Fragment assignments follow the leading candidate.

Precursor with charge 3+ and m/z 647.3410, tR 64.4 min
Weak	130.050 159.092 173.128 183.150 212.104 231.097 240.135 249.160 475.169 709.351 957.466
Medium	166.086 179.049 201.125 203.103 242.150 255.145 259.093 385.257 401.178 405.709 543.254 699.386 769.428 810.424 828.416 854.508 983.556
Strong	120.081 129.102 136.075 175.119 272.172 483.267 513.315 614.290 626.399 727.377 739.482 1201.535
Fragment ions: 175.119 = y1 | 203.103 = int TE-CO | 231.097 = int TE | 242.150 = int LQ | 255.145 = y2-NH3 | 259.093 = int EE | 272.172 = y2 | 385.257 = y3 | 401.178 = b3 | 405.709 = b8-H2O^2+ | 475.169 = int TEED | 513.315 = y4 | 543.254 = b5 | 614.290 = b6 | 626.399 = y5 | 699.386 = y12^2+ | 727.377 = b7 | 739.482 = y6 | 828.416 = b8 | 854.508 = y7 | 957.466 = b9 | 983.556 = y8 | 1201.535 = b11
Shortlist:
1) REDAAAITEEDLLQIPR: 0.99
Formula: C82H138N24O30
Calculated mass: 1939.0011 Da
Mass error: +0.1 ppm
Share of listed intensity explained: 65%

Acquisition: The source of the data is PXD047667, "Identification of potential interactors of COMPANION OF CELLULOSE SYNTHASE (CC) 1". The origin of the sample is Arabidopsis thaliana. Experimental condition: material: seedlings; time: 10 days growth; medium: liquid half-strength Murashige and Skoog with 1% sucrose; extract: microsomal fraction, anti-GFP immunoprecipitation. For digestion, trypsin was used. The spectra come from Q Exactive HF, and fragmentation was by HCD.